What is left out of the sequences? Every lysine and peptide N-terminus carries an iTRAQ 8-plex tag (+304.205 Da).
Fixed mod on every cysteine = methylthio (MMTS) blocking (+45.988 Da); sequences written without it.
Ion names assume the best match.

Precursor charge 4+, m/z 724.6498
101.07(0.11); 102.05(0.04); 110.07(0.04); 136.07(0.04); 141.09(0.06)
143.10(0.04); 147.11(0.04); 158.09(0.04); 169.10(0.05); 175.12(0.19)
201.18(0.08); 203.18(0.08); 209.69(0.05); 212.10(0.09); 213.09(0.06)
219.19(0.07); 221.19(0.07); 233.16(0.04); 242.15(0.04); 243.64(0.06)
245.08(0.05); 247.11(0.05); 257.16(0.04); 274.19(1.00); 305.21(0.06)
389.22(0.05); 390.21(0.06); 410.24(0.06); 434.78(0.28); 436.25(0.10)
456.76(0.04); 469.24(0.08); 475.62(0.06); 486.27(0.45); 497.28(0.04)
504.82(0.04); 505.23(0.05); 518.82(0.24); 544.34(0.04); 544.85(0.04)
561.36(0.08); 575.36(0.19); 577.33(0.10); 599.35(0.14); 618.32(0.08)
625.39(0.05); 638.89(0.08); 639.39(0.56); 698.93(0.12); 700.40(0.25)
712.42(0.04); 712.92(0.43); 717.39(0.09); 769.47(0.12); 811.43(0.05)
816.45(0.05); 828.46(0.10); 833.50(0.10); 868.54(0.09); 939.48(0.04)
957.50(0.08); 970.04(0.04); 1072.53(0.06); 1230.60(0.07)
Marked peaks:
ion	m/z
immonium Q	101.07
immonium E	102.05
y1-NH3	158.09
internal PA	169.10
y1	175.12
internal PD	213.09
internal IQ	242.15
y4²⁺	243.64
internal DE	245.08
y2-NH3	257.16
y2	274.19
y3	389.22
internal PAIQ	410.24
b2²⁺	434.78
b1	436.25
y4-NH3	469.24
y4	486.27
b4²⁺	518.82
b5²⁺	575.36
y5	599.35
b6²⁺	639.39
y6	700.40
b7²⁺	712.92
b8²⁺	769.47
y7-NH3	811.43
y7	828.46
b9²⁺	833.50
b2	868.54
y8-H2O	939.48
y8	957.50
b12²⁺	970.04
y9	1072.53
y11	1230.60
Sequences that fit:
- MKPAIQFIQGTDEQTIPDVR (confident)
PTMs: only the fixed ones
Monoisotopic mass: 2894.5785 Da
Explained intensity: 74%
Bond coverage: 17 of 19
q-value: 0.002
Neutral mass: 2894.570 Da
Cleavage: one end was not made by the enzyme
Stretches of unproven order: P3-A4, G10-T11

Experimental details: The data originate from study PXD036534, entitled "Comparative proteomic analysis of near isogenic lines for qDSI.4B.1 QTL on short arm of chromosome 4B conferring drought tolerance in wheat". Taxon: Triticum aestivum. Experimental condition: strain: near-isogenic line pair qDSI.4B.1-8; material: flag leaf; time: 7 days after anthesis; fraction: 8. Digestion: trypsin. What were the spectra measured on? Q Exactive HF.